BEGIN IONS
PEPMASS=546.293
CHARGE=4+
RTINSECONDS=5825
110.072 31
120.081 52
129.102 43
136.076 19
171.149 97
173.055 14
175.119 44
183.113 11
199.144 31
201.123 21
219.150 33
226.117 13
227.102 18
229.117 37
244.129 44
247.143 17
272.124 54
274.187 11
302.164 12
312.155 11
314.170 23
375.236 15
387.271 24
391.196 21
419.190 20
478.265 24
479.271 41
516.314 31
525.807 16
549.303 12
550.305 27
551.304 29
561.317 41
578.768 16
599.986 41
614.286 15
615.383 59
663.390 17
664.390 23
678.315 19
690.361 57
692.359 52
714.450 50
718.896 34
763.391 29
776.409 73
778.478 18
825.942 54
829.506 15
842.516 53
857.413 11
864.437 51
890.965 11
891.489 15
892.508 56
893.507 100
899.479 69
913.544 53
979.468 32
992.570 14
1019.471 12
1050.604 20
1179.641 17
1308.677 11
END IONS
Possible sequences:
  IN(+0.98)GVFVDKEEHAQVVELVR (very high, 98%)
PTMs: deamidation on N2
Molecular formula: C97H156N26O31
Intensity explained: 58%
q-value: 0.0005
From protein: Na(+)/H(+) exchange regulatory cofactor NHE-RF3 (Pdzk1, Q9JIL4)
Position in protein: 58-76
Neutral mass: 2181.143 Da
Order not shown by the fragments: G3-V4
Fragment assignments:
  175.119 y1
  274.187 y2
  387.271 y3
  516.314 y4
  615.383 y5
  714.450 y6
  842.516 y7
  913.544 y8
  1050.604 y9
  525.807 y9++
  1179.641 y10
  1308.677 y11
  718.896 y12++
  776.409 y13++
  825.942 y14++
  899.479 y15++
  599.986 y15+++
  690.361 y18+++
  229.117 b2
  890.965 y15-NH3++
  201.123 a2
  171.149 int(VV-CO)
  173.055 int(N(+0.98)G)
  199.144 int(VV)
  219.150 int(VF-CO)
  244.129 int(DK)
  247.143 int(VF)
  272.124 int(N(+0.98)GV)
  419.190 int(N(+0.98)GVF)
  110.072 H immonium
  120.081 F immonium

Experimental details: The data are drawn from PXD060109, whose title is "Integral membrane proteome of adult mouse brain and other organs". The sample was obtained from Mus musculus. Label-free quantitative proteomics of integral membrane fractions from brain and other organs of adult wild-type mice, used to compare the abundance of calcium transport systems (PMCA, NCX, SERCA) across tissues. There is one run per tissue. Conditions of this sample: genotype: wild type; material: kidney; extract: integral membrane fraction (carbonate-extracted); time: adult. Proteolytic enzyme: trypsin.